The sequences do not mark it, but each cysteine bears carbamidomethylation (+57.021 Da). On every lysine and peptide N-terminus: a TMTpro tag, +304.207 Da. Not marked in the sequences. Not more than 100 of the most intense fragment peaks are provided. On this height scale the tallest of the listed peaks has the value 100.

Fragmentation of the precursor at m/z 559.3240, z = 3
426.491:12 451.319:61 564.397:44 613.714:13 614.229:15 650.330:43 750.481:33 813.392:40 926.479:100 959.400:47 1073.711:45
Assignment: TEDYLWLK [0.99]
Chemical formula: C67[13C]14H124N12[15N]4O21
Calculated mass: 1674.9478 Da
Mass error: +1.4 ppm
Bond coverage: 5 of 7
Species: Homo sapiens
Measured neutral mass: 1674.950 Da
Residues the ladder does not order: T1-D3
Fragment assignments:
926.479,b5
451.319,y1
564.397,y2
650.330,b3
813.392,b4
750.481,y3

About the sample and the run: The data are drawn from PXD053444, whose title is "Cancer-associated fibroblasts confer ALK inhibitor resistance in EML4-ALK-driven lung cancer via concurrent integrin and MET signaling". The sample was prepared from Homo sapiens. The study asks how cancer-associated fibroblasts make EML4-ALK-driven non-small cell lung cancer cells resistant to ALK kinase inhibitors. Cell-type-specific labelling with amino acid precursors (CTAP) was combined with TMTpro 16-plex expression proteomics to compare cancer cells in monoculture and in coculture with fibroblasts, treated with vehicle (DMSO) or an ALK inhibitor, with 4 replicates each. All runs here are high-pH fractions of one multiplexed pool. Sample details: run type: fraction series; extract: whole proteome (no phospho-enrichment); tmt channels: vehicle (DMSO) or ALK inhibitor (AL1), monoculture or coculture with fibroblasts, 4 replicates each; fraction: 17. Digestion was done with trypsin. What were the spectra measured on? Q Exactive.